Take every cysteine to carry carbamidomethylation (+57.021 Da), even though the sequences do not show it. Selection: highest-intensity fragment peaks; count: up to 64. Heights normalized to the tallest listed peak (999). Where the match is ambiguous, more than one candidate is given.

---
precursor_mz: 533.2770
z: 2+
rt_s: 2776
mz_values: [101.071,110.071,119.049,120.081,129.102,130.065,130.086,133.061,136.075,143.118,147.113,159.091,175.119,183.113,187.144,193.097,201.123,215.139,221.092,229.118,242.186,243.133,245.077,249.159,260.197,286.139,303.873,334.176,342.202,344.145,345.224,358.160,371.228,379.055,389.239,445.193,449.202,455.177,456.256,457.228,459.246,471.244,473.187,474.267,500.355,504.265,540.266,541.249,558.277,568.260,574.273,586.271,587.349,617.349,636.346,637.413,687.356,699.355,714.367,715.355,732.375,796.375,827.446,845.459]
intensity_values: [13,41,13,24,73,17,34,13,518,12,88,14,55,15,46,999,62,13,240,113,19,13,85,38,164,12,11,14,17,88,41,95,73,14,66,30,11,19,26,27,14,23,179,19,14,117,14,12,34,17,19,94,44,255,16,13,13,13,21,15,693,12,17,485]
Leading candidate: GYIDLDELK [secure]
Modifications: none
Monoisotopic mass: 1064.5390 Da
Precursor mass error: +0.4 ppm
Explained intensity: 85%
Backbone bonds with an ion: 7 of 8
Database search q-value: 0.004
From protein: Troponin C, slow skeletal and cardiac muscles (TNNC1, P63316)
Position in protein: 110-118
Species: Homo sapiens
Peptide ends: one end was not made by the enzyme
Order taken from the database: G1-Y2
Assignments: 129.10 y1-H2O | 130.09 y1-NH3 | 136.08 Imm-Y | 147.11 y1 | 193.10 a2 | 201.12 internal-ID-CO | 215.14 internal-EL-CO | 221.09 b2 | 229.12 internal-ID | 242.19 y2-H2O | 243.13 internal-EL | 245.08 internal-DE | 260.20 y2 | 334.18 b3 | 342.20 internal-IDL | 344.15 internal-DLD | 358.16 internal-LDE | 371.23 y3-H2O | 389.24 y3 | 449.20 b4 | 457.23 internal-IDLD | 471.24 internal-LDEL | 473.19 internal-DLDE | 504.27 y4 | 617.35 y5 | 714.37 y6-H2O | 715.36 y6-NH3 | 732.38 y6 | 827.45 y7-H2O | 845.46 y7

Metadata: The biological material was derived from Homo sapiens. Conditions of this sample: material: right atrium biopsy; clinical group: mitral valve regurgitation; fraction: 4. The protease here was trypsin. MS/MS on Q Exactive, fragmentation by HCD.